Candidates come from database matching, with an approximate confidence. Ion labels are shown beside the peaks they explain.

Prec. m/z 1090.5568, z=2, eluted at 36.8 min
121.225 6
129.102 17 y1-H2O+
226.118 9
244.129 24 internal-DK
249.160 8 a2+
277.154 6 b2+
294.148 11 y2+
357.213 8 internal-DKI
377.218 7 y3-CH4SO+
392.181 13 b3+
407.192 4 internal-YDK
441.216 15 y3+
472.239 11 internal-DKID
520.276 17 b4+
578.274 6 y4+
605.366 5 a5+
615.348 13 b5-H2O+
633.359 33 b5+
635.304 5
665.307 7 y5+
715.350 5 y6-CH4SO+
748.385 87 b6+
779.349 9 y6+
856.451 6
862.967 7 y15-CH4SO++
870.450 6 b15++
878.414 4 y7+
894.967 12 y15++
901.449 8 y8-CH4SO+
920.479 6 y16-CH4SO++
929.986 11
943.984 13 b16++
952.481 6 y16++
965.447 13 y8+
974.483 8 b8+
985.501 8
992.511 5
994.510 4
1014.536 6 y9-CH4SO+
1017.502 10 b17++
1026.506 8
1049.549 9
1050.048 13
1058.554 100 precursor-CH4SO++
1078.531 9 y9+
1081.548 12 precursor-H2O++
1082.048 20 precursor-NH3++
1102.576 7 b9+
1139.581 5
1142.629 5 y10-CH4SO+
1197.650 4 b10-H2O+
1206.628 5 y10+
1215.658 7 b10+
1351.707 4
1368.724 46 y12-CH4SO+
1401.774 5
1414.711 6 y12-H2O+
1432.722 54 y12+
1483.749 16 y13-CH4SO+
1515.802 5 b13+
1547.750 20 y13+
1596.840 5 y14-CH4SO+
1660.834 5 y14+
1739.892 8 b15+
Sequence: LYDKIDPEKLSVNSHFM(+15.99)K
Probability: 99%
Mods: oxidation on M17
Formula: C98H154N24O30S
Theoretical neutral mass: 2179.0983 Da
Error: +0.3 ppm
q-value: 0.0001
Taxon: Homo sapiens
Residues the ladder does not order: L1-Y2, P7-E8

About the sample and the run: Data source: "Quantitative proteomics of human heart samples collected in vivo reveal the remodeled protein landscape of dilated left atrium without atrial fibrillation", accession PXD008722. Material from Homo sapiens was analysed. Recorded for this sample: material: right atrium biopsy; clinical group: mitral valve regurgitation; fraction: 4. Proteins were subjected to digestion with trypsin. The instrument was Q Exactive, and the fragmentation method was HCD.